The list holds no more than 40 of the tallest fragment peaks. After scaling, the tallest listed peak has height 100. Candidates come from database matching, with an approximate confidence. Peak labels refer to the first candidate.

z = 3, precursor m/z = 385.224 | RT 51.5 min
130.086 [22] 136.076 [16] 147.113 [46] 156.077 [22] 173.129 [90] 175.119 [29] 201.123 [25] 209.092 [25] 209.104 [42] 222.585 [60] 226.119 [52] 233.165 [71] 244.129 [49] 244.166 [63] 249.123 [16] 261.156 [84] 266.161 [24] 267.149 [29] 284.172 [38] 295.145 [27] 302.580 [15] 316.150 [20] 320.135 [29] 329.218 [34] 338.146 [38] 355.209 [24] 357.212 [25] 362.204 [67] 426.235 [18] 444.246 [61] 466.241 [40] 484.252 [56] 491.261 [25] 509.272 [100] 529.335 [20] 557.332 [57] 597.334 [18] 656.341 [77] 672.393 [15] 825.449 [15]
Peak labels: [(147.113, "y1"), (597.334, "y5"), (444.246, "b5"), (557.332, "b6"), (130.086, "y1-17"), (509.272, "y4-17"), (426.235, "b5-18"), (529.335, "a6"), (320.135, "AHE-18 internal"), (338.146, "AHE internal")]
Assignment: IGSSVIAHELK (confidence 90%)
Chemical formula: C51H88N14O16
Monoisotopic mass: 1152.6503 Da
Bond coverage: 3 of 10
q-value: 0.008
Protein: Acetyl-CoA carboxylase (KK1_025241, A0A151SDE1)
Location: 1701-1711
Organism: Cajanus cajan
Measured neutral mass: 1152.650 Da
Order not shown by the fragments: I1-V5, A7-L10

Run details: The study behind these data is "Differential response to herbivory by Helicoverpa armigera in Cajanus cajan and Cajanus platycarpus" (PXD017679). The sample material stems from Cajanus cajan. Sample details: material: leaf. Digest: trypsin. Which instrument? Q Exactive HF.